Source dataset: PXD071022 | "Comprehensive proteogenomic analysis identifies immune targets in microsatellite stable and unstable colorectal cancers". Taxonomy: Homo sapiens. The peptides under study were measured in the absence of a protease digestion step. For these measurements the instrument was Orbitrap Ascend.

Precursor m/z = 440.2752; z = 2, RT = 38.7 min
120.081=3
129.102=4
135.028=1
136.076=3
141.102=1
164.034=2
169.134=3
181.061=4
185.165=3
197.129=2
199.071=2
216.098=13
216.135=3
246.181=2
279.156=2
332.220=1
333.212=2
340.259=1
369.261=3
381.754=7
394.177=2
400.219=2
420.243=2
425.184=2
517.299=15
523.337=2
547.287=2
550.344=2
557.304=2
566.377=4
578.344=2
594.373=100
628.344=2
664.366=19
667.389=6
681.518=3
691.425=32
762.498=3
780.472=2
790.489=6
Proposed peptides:
1. VLRPAGPVA [0.99]
Mods: none | Explained intensity: 60%
Fragment assignments:
int(PV-CO): 169.134
a2: 185.165
int(PV): 197.129
b3: 369.261
a6: 566.377
b6: 594.373
y7: 667.389
b7: 691.425
a8: 762.498
y8: 780.472
b8: 790.489